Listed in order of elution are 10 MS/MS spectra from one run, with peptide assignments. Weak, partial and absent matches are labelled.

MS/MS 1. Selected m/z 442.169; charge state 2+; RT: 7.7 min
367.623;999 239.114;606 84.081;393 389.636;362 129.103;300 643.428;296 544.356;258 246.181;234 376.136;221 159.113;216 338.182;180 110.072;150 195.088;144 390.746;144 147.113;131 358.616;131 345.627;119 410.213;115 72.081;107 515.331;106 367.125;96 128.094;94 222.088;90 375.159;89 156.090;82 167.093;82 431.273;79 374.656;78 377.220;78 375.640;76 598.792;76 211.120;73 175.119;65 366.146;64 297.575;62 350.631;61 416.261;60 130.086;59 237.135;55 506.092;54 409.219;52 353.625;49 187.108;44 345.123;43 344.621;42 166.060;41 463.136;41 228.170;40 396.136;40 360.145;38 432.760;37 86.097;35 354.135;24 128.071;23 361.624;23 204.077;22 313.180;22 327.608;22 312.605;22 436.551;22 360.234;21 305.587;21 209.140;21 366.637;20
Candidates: unidentified

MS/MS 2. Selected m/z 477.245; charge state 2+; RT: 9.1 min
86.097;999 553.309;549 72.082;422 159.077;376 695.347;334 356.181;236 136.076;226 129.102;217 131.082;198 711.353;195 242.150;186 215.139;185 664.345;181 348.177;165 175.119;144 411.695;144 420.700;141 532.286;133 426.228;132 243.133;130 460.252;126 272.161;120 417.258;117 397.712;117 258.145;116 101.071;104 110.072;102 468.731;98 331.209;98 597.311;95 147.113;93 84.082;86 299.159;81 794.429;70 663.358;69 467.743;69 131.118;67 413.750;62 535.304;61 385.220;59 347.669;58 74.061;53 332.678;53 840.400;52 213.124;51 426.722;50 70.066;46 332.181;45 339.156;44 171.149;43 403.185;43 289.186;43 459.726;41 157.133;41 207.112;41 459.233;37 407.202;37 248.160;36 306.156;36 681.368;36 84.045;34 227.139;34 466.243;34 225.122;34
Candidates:
  IENHEGVR (90%)
What each peak is: 175.119 [y1], 331.209 [y3], 460.252 [y4], 597.311 [y5], 299.159 [y5²⁺], 711.353 [y6], 356.181 [y6²⁺], 840.400 [y7], 420.700 [y7²⁺], 243.133 [b2], 347.669 [y6-NH3²⁺], 411.695 [y7-H2O²⁺], 225.122 [b2-H2O], 215.139 [a2], 468.731 [parent-NH3²⁺], 72.082 [V immonium], 84.045 [E-H2O immonium], 86.097 [L/I immonium], 110.072 [H immonium]

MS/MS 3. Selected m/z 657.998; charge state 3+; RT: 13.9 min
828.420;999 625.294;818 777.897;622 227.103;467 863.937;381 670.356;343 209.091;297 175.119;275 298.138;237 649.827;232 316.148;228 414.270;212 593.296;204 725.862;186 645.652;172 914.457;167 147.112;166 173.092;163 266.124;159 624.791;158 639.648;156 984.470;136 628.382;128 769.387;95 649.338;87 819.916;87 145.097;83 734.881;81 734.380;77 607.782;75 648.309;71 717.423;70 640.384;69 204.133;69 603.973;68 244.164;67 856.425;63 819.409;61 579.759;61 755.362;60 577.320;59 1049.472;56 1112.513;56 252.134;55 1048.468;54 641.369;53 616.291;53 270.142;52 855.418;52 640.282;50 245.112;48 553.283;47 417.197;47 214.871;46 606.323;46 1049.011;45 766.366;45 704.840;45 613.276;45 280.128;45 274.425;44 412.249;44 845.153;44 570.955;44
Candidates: unknown

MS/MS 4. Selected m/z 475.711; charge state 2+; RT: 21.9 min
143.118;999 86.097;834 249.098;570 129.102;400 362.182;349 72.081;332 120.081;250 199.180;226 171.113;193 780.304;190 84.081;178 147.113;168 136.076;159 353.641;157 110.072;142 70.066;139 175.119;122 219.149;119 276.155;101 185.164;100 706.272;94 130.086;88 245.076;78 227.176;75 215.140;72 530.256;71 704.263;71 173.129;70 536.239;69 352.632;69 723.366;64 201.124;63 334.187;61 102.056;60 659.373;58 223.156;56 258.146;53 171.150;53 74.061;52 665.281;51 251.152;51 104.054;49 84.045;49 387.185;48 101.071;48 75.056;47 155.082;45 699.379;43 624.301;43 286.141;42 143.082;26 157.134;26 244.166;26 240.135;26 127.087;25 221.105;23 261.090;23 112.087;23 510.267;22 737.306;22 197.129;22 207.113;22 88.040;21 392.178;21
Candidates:
  GIDEMEEK (80%)
What each peak is: 147.113 [y1], 276.155 [y2], 536.239 [y4], 665.281 [y5], 780.304 [y6], 171.113 [b2], 286.141 [b3], 129.102 [y1-H2O], 130.086 [y1-NH3], 387.185 [y3-H2O], 143.118 [a2], 258.146 [a3], 84.045 [E-H2O immonium], 84.081 [K-NH3 immonium], 86.097 [L/I immonium], 88.040 [D immonium], 102.056 [E immonium], 104.054 [M immonium]

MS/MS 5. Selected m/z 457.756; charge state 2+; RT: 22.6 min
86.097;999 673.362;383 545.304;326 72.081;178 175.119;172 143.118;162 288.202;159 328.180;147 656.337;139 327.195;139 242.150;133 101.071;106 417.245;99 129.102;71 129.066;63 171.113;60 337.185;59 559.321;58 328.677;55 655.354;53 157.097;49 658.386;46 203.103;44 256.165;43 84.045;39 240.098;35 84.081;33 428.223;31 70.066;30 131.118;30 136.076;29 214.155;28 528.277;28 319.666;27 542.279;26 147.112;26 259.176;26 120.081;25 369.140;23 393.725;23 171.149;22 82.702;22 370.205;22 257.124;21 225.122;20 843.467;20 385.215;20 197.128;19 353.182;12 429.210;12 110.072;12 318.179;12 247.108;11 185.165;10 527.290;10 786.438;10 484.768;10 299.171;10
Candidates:
  AGIQQEIR (98%)
What each peak is: 175.119 [y1], 288.202 [y2], 417.245 [y3], 545.304 [y4], 673.362 [y5], 337.185 [y5²⁺], 393.725 [y6²⁺], 843.467 [y7], 129.066 [b2], 242.150 [b3], 370.205 [b4], 527.290 [y4-H2O], 528.277 [y4-NH3], 655.354 [y5-H2O], 656.337 [y5-NH3], 328.180 [y5-H2O²⁺], 385.215 [y6-NH3²⁺], 353.182 [b4-NH3], 101.071 [a2], 214.155 [a3], 143.118 [int. GI-CO], 171.113 [int. GI], 257.124 [int. QQ], 299.171 [int. GIQ], 84.045 [E-H2O immonium], 86.097 [L/I immonium]

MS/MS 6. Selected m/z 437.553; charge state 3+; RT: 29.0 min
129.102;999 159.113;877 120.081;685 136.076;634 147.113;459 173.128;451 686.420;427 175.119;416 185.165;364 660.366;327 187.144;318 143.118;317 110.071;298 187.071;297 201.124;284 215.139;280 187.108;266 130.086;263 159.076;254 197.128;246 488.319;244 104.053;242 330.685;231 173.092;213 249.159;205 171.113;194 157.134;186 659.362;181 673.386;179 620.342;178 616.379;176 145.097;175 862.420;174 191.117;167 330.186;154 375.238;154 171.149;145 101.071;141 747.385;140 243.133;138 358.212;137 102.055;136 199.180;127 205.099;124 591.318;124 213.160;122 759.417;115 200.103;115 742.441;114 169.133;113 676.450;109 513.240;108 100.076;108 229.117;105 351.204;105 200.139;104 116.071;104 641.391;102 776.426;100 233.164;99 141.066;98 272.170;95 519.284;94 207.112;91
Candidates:
  ATLYDLDDKEK (80%)
What each peak is: 147.113 [y1], 519.284 [y4], 747.385 [y6], 862.420 [y7], 513.240 [y8²⁺], 173.092 [b2], 129.102 [y1-H2O], 130.086 [y1-NH3], 145.097 [a2], 102.055 [E immonium], 136.076 [Y immonium]

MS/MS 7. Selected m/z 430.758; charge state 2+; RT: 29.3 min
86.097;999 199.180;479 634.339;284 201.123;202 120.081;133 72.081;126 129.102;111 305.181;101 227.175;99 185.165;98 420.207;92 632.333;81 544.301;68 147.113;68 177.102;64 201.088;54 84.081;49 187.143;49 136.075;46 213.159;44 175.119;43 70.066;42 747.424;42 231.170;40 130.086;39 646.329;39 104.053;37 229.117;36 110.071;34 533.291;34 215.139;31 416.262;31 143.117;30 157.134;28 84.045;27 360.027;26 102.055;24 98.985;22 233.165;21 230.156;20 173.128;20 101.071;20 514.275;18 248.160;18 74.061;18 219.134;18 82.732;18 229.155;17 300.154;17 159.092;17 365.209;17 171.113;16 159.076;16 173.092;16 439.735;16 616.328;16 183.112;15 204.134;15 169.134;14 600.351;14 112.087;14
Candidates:
  IITIDGTK (99%)
What each peak is: 147.113 [y1], 248.160 [y2], 305.181 [y3], 420.207 [y4], 533.291 [y5], 634.339 [y6], 747.424 [y7], 227.175 [b2], 129.102 [y1-H2O], 130.086 [y1-NH3], 616.328 [y6-H2O], 365.209 [y7-H2O²⁺], 199.180 [a2], 159.076 [int. GT], 187.143 [int. IT-CO], 201.123 [int. ID-CO], 215.139 [int. IT], 229.117 [int. ID], 74.061 [T immonium], 84.081 [K-NH3 immonium], 86.097 [L/I immonium]

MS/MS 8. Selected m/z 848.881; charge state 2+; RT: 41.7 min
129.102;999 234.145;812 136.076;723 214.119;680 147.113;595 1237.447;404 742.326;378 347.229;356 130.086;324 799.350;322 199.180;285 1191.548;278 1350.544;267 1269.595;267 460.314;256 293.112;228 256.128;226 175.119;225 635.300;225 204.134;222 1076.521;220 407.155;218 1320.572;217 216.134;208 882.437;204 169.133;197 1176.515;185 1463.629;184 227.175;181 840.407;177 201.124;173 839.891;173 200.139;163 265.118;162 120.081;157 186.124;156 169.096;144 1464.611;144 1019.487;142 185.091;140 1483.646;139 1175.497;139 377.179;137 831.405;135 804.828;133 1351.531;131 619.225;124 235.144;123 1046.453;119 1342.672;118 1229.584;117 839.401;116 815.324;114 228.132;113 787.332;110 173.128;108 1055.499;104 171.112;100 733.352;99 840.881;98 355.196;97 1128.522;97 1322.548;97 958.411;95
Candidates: no confident match

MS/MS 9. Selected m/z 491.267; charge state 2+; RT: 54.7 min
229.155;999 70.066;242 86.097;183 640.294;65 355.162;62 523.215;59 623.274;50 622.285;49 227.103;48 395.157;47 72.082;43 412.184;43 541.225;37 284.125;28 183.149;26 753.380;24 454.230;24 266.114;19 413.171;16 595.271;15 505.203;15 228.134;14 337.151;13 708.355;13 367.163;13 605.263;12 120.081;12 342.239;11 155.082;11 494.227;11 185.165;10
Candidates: unassigned

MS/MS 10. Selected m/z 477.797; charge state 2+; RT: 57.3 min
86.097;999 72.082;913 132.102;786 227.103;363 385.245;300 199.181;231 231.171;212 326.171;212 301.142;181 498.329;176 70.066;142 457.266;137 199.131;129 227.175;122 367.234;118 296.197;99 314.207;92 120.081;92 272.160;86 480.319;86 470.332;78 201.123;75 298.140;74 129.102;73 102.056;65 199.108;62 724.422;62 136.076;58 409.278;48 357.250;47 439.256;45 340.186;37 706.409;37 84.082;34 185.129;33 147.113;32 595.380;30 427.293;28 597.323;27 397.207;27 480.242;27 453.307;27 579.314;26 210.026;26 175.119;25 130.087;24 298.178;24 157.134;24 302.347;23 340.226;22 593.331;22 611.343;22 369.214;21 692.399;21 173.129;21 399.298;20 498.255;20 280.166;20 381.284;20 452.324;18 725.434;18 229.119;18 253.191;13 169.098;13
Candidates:
  IISLAPEVL (90%)
What each peak is: 132.102 [y1], 231.171 [y2], 457.266 [y4], 227.175 [b2], 314.207 [b3], 427.293 [b4], 498.329 [b5], 595.380 [b6], 724.422 [b7], 439.256 [y4-H2O], 296.197 [b3-H2O], 409.278 [b4-H2O], 480.319 [b5-H2O], 706.409 [b7-H2O], 199.181 [a2], 399.298 [a4], 470.332 [a5], 157.134 [int. LA-CO], 169.098 [int. AP], 173.129 [int. IS-CO], 185.129 [int. LA], 199.108 [int. PE-CO], 201.123 [int. IS], 227.103 [int. PE], 229.119 [int. EV], 272.160 [int. SLA], 298.140 [int. APE], 326.171 [int. PEV], 369.214 [int. SLAP], 385.245 [int. ISLA], 397.207 [int. APEV], 70.066 [P immonium], 72.082 [V immonium], 86.097 [L/I immonium], 102.056 [E immonium]

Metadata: Proteolysis was carried out with trypsin.